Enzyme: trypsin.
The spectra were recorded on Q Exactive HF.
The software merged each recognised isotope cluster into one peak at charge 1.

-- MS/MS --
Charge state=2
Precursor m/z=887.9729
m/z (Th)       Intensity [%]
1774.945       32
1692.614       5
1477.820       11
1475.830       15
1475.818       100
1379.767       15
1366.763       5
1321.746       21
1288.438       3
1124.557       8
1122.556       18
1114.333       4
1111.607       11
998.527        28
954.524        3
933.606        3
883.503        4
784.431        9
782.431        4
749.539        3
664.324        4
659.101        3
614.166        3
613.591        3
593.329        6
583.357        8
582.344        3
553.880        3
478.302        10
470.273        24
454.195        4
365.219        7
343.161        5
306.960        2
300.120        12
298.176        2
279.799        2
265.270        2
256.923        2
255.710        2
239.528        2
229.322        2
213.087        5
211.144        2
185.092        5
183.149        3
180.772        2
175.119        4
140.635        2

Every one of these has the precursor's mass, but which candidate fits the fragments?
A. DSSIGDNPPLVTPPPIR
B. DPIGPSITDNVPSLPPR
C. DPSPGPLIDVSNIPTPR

The answer is C.

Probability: 99%
Peaks accounted for: {"175.119": "y1", "183.149": "internal PL-28", "185.092": "a2", "211.144": "internal PL", "213.087": "b2", "300.120": "b3", "365.219": "internal PGPL", "454.195": "b5", "470.273": "y4", "478.302": "internal PGPLI", "583.357": "y5", "593.329": "internal PGPLID", "664.324": "b7", "784.431": "y7", "883.503": "y8", "998.527": "y9", "1111.607": "y10", "1321.746": "y12", "1475.818": "y14", "1774.945": "prec"}